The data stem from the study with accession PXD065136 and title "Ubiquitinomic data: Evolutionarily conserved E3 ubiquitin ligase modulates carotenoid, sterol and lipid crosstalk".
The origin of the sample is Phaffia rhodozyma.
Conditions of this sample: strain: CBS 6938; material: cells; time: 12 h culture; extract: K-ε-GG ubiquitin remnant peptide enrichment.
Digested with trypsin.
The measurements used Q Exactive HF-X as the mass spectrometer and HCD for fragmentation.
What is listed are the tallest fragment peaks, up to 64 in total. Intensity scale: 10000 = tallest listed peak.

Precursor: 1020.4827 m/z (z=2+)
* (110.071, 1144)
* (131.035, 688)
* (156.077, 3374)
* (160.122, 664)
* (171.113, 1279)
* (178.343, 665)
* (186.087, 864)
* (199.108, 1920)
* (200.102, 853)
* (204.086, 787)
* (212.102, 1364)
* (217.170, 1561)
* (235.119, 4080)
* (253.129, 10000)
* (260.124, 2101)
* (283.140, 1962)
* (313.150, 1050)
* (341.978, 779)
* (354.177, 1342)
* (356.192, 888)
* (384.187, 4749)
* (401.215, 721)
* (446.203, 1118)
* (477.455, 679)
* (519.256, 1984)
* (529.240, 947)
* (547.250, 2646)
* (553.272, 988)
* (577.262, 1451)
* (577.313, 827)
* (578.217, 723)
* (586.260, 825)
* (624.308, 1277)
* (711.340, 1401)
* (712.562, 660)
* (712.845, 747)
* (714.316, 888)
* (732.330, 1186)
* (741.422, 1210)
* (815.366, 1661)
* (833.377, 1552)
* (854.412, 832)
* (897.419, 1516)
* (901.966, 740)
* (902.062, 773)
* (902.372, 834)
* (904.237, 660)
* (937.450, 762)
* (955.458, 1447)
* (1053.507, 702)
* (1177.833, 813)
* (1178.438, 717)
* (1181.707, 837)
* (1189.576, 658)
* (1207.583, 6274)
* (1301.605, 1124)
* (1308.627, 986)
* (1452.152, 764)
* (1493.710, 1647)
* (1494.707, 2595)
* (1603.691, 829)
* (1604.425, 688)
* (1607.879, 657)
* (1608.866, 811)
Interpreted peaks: 156.077 [y1] | 253.129 [y2] | 354.177 [y3] | 553.272 [y6] | 624.308 [y7] | 711.340 [y8] | 897.419 [y9] | 1053.507 [y11] | 1207.583 [y13] | 1308.627 [y14] | 1493.710 [y17] | 199.108 [b2] | 313.150 [b3] | 384.187 [b4] | 547.250 [b5] | 732.330 [b8] | 833.377 [b9] | 235.119 [y2-H2O] | 1189.576 [y13-H2O] | 529.240 [b5-H2O] | 586.260 [b6-H2O] | 714.316 [b8-H2O] | 815.366 [b9-H2O] | 171.113 [a2] | 356.192 [a4] | 519.256 [a5] | 186.087 [int. NA] | 200.102 [int. AGA] | 212.102 [int. PN] | 283.140 [int. PNA] | 446.203 [int. PNAY] | 110.071 [imm H] | 1494.707 [y17 iso1]
Proposed peptide: TPNAYGGATPGGVWSAGAATPH - 0.99
PTMs: none
Formula: C90H130N26O29
Calculated mass: 2038.9497 Da
Matched intensity: 70%
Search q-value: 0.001
Taxon: Phaffia rhodozyma
Measured neutral mass: 2038.951 Da